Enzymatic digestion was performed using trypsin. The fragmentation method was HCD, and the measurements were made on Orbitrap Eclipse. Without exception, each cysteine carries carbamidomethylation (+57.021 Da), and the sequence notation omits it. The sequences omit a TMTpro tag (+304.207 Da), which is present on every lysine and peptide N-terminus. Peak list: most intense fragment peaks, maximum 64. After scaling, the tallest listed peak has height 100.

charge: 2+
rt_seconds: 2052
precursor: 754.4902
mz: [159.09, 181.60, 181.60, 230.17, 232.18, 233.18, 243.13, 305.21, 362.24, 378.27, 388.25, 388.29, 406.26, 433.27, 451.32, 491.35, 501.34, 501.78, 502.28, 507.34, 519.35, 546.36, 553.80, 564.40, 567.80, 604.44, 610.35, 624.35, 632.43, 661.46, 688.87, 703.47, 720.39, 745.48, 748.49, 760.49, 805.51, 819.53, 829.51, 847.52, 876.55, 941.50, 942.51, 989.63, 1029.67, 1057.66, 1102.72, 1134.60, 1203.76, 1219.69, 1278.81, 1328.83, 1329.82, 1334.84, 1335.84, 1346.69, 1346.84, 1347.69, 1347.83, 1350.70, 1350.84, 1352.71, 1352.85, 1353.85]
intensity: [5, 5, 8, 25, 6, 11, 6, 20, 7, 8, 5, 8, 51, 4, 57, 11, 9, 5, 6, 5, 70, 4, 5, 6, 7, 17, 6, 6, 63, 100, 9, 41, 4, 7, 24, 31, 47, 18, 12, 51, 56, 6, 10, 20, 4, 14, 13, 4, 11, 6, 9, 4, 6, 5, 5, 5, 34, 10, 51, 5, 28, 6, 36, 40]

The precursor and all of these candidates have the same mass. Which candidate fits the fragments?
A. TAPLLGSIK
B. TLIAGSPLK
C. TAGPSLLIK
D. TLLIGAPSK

Candidate B, TLIAGSPLK. Per candidate, the matched b and y ions number 5 for A, 15 for B, 5 for C and 8 for D.

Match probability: 0.99
Peak annotations:
- 661.46: y3
- 519.35: b2
- 632.43: b3
- 451.32: y1
- 876.55: y6
- 847.52: b6
- 406.26: b1
- 805.51: y5
- 703.47: b4
- 760.49: b5
- 748.49: y4
- 989.63: y7
- 305.21: cleaved tag
- 819.53: a6
- 604.44: a3
- 1057.66: b8
- 1102.72: y8
- 829.51: b6-H2O
- 491.35: a2
- 501.34: b2-H2O
- 378.27: a1
- 745.48: p-H2O^2
- 564.40: y2
- 1029.67: a8